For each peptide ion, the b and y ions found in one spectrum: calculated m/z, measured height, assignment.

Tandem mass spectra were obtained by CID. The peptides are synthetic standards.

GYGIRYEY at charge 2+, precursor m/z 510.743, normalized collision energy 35
839.405(92) (b7)
800.394(100) (y6)
743.372(9) (y5)
710.362(11) (b6)
630.288(39) (y4)
547.299(14) (b5)
482.232(12) (y7(2+))
474.187(11) (y3)
420.206(28) (b7(2+))
400.701(9) (y6(2+))
391.198(10) (b4)
355.685(1) (b6(2+))
311.124(4) (y2)
278.114(12) (b3)
221.092(24) (b2)
182.081(42) (y1)

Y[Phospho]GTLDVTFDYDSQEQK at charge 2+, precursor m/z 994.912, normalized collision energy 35
1842.711(9) (b15)
1745.786(2) (y15)
1714.652(4) (b14)
1587.717(3) (y13)
1585.609(4) (b13)
1474.633(23) (y12)
1457.551(3) (b12)
1370.519(11) (b11)
1359.606(25) (y11)
1260.538(100) (y10)
1255.492(7) (b10)
1159.490(45) (y9)
1092.429(13) (b9)
1012.422(46) (y8)
977.402(36) (b8)
897.395(28) (y7)
873.397(5) (y15(2+))
844.886(6) (y14(2+))
830.333(13) (b7)
794.362(12) (y13(2+))
734.332(18) (y6)
729.286(17) (b6)
680.307(2) (y11(2+))
630.773(1) (y10(2+))
630.217(8) (b5)
619.305(16) (y5)
580.249(3) (y9(2+))
532.273(4) (y4)
515.190(6) (b4)
404.214(3) (y3)
402.106(5) (b3)
301.058(1) (b2)

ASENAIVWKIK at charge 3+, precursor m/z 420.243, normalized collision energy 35
786.524(1) (y6)
673.440(13) (y5)
594.343(100) (y10(2+))
586.283(7) (b6)
574.371(14) (y4)
556.809(2) (b10(2+))
550.827(98) (y9(2+))
486.305(19) (y8(2+))
473.199(8) (b5)
429.284(4) (y7(2+))
402.162(4) (b4)
393.765(6) (y6(2+))
388.292(3) (y3)
337.223(13) (y5(2+))
288.119(5) (b3)
260.197(2) (y2)
159.076(11) (b2)
147.113(1) (y1)

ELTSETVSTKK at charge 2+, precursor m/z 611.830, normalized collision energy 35
1076.547(6) (b10)
980.526(78) (y9)
948.452(72) (b9)
879.478(61) (y8)
792.446(33) (y7)
663.404(67) (y6)
562.356(28) (y5)
547.309(33) (y10(2+))
490.767(100) (y9(2+))
463.287(44) (y4)
440.243(17) (y8(2+))
376.255(6) (y3)
275.208(17) (y2)
243.134(11) (b2)

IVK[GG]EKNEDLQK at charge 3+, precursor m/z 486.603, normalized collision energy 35
746.368(3) (y6)
672.859(22) (y10(2+))
656.349(2) (b10(2+))
632.325(2) (y5)
623.325(100) (y9(2+))
535.777(3) (b8(2+))
503.282(2) (y4)
502.256(2) (y8(2+))
478.264(1) (b7(2+))
455.298(2) (b3)
437.735(2) (y7(2+))
413.743(1) (b6(2+))
388.255(3) (y3)
356.721(2) (b5(2+))
213.160(6) (b2)

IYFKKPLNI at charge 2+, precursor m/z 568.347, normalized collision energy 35
1022.603(3) (y8)
1004.593(1) (b8)
890.550(5) (b7)
859.540(50) (y7)
712.472(19) (y6)
680.413(5) (b5)
584.377(15) (y5)
552.318(1) (b4)
511.805(100) (y8(2+))
502.800(8) (b8(2+))
456.282(10) (y4)
445.779(7) (b7(2+))
430.274(37) (y7(2+))
424.223(4) (b3)
389.237(2) (b6(2+))
356.739(1) (y6(2+))
277.155(18) (b2)
276.663(5) (b4(2+))
246.145(3) (y2)

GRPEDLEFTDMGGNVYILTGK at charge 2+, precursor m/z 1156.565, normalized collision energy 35
1894.864(100) (b17)
1872.905(15) (y17)
1781.780(71) (b16)
1757.878(78) (y16)
1644.794(12) (y15)
1618.717(84) (b15)
1519.648(28) (b14)
1515.751(43) (y14)
1405.605(21) (b13)
1368.683(22) (y13)
1348.584(26) (b12)
1291.562(52) (b11)
1267.635(22) (y12)
1160.522(100) (b10)
1128.054(2) (y20(2+))
1083.512(12) (b20(2+))
1055.001(11) (b19(2+))
1050.004(6) (y19(2+))
1045.495(34) (b9)
1021.568(40) (y10)
1004.478(19) (b18(2+))
1001.477(10) (y18(2+))
964.546(20) (y9)
947.936(28) (b17(2+))
944.447(41) (b8)
936.956(2) (y17(2+))
907.525(9) (y8)
891.394(36) (b16(2+))
879.443(2) (y16(2+))
822.901(6) (y15(2+))
809.862(40) (b15(2+))
797.379(68) (b7)
793.482(14) (y7)
760.328(12) (b14(2+))
758.379(2) (y14(2+))
703.306(4) (b13(2+))
694.413(46) (y6)
674.796(3) (b12(2+))
668.336(23) (b6)
646.285(1) (b11(2+))
576.808(3) (y11(2+))
555.252(94) (b5)
531.350(34) (y5)
440.225(13) (b4)
418.266(41) (y4)

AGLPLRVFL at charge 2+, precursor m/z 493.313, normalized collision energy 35
854.525(18) (b8)
744.477(71) (y6)
707.456(12) (b7)
647.424(3) (y5)
608.388(4) (b6)
534.340(3) (y4)
457.795(3) (y8(2+))
452.287(3) (b5)
429.284(20) (y7(2+))
427.766(38) (b8(2+))
378.239(3) (y3)
372.742(100) (y6(2+))
279.170(8) (y2)
242.150(13) (b3)

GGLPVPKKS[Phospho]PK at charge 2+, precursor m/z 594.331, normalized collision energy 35
960.528(2) (y8)
777.498(3) (b8)
764.407(7) (y6)
565.820(100) (y10(2+))
539.259(2) (y4)
537.310(2) (y9(2+))
521.308(1) (b6)
480.768(11) (y8(2+))
472.752(1) (b9(2+))
432.241(4) (y7(2+))
424.255(3) (b5)
411.164(1) (y3)
382.707(1) (y6(2+))
244.166(3) (y2)

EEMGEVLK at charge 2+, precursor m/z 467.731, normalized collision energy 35
788.349(22) (b7)
676.370(44) (y6)
675.265(4) (b6)
545.329(100) (y5)
488.308(14) (y4)
447.154(1) (b4)
390.133(2) (b3)
359.265(94) (y3)
338.689(52) (y6(2+))
260.197(37) (y2)
259.092(4) (b2)
147.113(30) (y1)

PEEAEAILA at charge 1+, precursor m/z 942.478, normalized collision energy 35
853.430(100) (b8)
740.346(100) (b7)
627.262(44) (b6)
556.225(13) (b5)
427.182(11) (b4)
356.145(8) (b3)